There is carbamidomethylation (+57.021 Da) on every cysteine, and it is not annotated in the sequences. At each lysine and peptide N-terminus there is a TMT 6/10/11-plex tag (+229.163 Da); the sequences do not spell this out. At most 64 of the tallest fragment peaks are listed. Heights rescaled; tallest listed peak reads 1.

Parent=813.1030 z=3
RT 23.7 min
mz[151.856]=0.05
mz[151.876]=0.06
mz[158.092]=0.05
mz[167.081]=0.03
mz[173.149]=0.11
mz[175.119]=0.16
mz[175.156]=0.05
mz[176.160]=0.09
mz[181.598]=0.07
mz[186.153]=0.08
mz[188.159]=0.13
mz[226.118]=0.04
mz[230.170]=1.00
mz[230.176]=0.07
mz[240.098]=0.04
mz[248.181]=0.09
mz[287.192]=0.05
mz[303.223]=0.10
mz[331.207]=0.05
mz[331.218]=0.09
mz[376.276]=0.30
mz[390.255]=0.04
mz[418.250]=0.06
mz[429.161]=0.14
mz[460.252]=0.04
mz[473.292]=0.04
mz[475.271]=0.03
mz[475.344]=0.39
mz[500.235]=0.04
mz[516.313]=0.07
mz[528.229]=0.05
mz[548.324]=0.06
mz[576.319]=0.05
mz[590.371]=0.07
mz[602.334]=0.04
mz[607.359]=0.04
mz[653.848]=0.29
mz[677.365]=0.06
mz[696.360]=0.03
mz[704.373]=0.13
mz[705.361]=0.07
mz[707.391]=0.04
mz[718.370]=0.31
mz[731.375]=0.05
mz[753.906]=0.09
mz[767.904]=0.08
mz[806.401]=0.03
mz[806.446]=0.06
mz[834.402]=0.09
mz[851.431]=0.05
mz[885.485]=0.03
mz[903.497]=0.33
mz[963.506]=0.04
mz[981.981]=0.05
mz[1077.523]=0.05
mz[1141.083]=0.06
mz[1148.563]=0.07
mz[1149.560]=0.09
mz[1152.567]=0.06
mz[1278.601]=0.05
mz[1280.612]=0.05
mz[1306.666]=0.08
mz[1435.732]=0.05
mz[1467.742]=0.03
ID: TSGTEEKDEVPSEDVK
Estimated confidence: secure
Modifications: only the fixed ones
Precursor error: +1.3 ppm
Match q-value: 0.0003
Protein: Protein O-mannosyl-transferase TMTC3 (Tmtc3, A6IG92)
Protein positions: 839-854
Measured neutral mass: 2436.287 Da
Order not shown by the fragments: K7-D8, S12-E13
Fragment assignments: 376.276 [y1] | 475.344 [y2] | 590.371 [y3] | 806.446 [y5] | 903.497 [y6] | 331.218 [b1] | 418.250 [b2] | 475.271 [b3] | 576.319 [b4] | 705.361 [b5] | 834.402 [b6] | 653.848 [b8++] | 1435.732 [b9] | 718.370 [b9++] | 767.904 [b10++] | 981.981 [b14++] | 885.485 [y6-H2O] | 851.431 [b12-NH3++] | 303.223 [a1] | 390.255 [a2] | 548.324 [a4] | 677.365 [a5] | 429.161 [internal PSED] | 473.292 [internal KD] | 528.229 [internal PSEDV] | 602.334 [internal EKD] | 731.375 [internal EEKD] | 230.170 [whole tag]

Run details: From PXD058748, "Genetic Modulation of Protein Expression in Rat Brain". Source organism: Rattus norvegicus. Conditions of this sample: material: whole brain. Cleaved with trypsin. Which instrument and fragmentation? Orbitrap Fusion and HCD.